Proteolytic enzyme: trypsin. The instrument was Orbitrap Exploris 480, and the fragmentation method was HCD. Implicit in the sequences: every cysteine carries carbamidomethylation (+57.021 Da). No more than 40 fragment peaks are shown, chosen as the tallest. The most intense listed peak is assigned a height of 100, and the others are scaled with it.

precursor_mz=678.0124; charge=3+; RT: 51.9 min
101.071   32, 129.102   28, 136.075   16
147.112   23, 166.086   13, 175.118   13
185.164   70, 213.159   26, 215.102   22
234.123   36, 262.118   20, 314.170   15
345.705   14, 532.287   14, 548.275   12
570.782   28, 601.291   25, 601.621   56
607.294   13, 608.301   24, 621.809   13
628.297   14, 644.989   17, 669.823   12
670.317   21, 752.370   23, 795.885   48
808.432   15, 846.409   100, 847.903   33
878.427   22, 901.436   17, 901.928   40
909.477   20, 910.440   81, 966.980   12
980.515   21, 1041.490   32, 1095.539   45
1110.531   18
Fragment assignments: immonium Q (101.071), immonium Y (136.075), y1 (175.118), a2 (185.164), b2 (213.159), y5 2+ (345.705), y8 2+ (532.287), b11 2+ (607.294), y16 3+ (644.989), y12 2+ (752.370), y13 2+ (795.885), y14 2+ (846.409), y15-H2O 2+ (901.436), y15-NH3 2+ (901.928), y15 2+ (910.440), y16 2+ (966.980)
Ranking:
* VLQTSSSHEPFEVPYRR 99%
Modified residues: none; Elemental formula: C90H138N26O28; Monoisotopic mass: 2031.0174 Da; Mass error: -1.0 ppm; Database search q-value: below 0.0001; Neutral mass: 2031.015 Da; Stretches of unproven order: S6-E9, P10-F11, V13-R16
Probably mixed in: NFDATNYIDRK, charge 2, m/z 678.83; its peaks: y1 (147.112), b2 (262.118), y6 (808.432), y7 (909.477), y8 (980.515), y9 (1095.539)